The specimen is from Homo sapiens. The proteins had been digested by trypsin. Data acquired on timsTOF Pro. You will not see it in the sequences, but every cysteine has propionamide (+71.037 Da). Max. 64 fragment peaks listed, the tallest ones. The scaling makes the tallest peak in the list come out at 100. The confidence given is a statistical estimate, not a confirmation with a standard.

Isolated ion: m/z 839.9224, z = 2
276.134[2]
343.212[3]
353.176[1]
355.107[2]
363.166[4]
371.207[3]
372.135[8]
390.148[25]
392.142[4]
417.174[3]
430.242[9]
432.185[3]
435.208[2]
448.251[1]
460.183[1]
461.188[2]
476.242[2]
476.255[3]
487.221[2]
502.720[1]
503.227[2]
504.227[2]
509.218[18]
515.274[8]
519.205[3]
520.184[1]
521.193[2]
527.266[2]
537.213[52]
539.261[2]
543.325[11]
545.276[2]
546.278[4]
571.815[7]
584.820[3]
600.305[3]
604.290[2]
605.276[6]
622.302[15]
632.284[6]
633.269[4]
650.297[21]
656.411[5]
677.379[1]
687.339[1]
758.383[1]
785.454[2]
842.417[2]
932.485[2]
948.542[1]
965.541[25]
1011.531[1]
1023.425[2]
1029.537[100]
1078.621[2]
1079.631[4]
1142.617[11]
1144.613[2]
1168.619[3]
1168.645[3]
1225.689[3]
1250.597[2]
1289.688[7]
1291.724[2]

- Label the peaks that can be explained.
  343.212,y3
430.242,y4
543.325,y5
656.411,y6
785.454,y7
932.485,y8
1029.537,y9
515.274,y9^2+
1142.617,y10
571.815,y10^2+
1289.688,y11
390.148,b3
537.213,b4
650.297,b5
1023.425,b8
965.541,y9-CH4SO
1011.531,y9-H2O
1078.621,y10-CH4SO
1225.689,y11-CH4SO
372.135,b3-H2O
519.205,b4-H2O
520.184,b4-NH3
632.284,b5-H2O
633.269,b5-NH3
509.218,a4
622.302,a5
276.134,internal QF
363.166,internal SQF
487.221,internal IPM[+15.9949]E
600.305,internal PM[+15.9949]EII
687.339,internal PM[+15.9949]EIIS

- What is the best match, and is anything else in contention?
  CSQFIPM[+15.9949]EIISAPR
Certainty: 98%

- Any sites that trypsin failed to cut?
  No.

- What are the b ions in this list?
  b3, b4, b5 and b8.

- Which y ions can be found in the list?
  y3, y4, y5, y6, y7, y8, y9, y10 and y11.

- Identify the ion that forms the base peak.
  m/z 1029.537 is y9: the last 9 residues (PMEIISAPR), charge 1+.